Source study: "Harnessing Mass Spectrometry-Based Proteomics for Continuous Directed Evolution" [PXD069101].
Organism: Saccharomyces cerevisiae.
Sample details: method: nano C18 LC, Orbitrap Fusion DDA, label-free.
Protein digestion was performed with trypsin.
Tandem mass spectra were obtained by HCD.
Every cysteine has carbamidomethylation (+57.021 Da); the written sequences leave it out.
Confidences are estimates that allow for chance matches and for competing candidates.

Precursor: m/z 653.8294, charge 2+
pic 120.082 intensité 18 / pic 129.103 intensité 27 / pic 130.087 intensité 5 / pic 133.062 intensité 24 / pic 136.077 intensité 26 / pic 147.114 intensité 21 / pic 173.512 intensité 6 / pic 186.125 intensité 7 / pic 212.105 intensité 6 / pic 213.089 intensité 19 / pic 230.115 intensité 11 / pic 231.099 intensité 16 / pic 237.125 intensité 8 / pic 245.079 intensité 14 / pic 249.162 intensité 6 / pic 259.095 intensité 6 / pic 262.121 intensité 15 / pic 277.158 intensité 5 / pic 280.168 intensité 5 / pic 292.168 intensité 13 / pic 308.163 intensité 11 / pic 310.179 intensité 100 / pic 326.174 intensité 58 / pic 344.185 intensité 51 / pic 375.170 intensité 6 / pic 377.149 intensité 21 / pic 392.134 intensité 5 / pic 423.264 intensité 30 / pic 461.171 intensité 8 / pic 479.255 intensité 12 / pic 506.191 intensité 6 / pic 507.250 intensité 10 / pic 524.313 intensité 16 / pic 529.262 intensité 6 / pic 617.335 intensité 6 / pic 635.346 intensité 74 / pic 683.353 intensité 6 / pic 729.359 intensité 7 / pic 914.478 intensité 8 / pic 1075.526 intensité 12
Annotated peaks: 133.062 y1 +N; 729.359 y7; 914.478 y9 +GK; 230.115 b3 +GAT; 1075.526 b11; 212.105 b3-H2O; 375.170 b4-H2O; 529.262 b11-H2O^2; 136.077 imm Y
Putative IDs:
#1 GATYGKPTNQGVN	highly likely
Modified residues: none
Elemental formula: C55H87N17O20
Calculated monoisotopic mass: 1305.6313 Da
Error: +9.9 ppm
Intensity explained: 15%
Measured neutral mass: 1305.644 Da
Cleavage: one end was not made by the enzyme